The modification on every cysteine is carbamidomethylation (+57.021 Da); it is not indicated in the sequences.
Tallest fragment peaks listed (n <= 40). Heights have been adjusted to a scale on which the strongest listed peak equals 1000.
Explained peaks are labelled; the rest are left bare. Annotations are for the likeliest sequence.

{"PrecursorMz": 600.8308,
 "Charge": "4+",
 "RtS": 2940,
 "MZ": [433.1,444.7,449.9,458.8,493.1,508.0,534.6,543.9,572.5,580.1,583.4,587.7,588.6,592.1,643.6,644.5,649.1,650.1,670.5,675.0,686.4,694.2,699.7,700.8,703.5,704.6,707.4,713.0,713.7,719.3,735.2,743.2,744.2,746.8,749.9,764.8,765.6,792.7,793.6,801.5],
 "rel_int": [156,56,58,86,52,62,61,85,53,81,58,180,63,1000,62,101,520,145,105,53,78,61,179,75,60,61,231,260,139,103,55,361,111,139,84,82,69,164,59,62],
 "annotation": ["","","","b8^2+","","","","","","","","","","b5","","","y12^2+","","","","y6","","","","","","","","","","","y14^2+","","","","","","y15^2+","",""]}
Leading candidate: YTQKAPQVSTPTLVEAARNLGR
Estimated probability: 0.99
PTMs: none
Formula: C104H174N32O33
Calculated mass: 2399.2921 Da
Intensity explained: 40%
Observed mass: 2399.294 Da

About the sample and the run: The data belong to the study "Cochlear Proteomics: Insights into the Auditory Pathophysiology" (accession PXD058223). Sample origin: Mus musculus. Cochlear proteomes of adult mice with normal hearing and with noise-induced hearing loss (after 130 dB SPL white noise) were compared, with neonatal mice as a third group. The aim was to find proteins and pathways linked to hearing loss and regeneration. The protease used was trypsin. Instrument used: LTQ Orbitrap Velos. Fragmentation used: CID. Fragment tolerance: 0.5 m/z.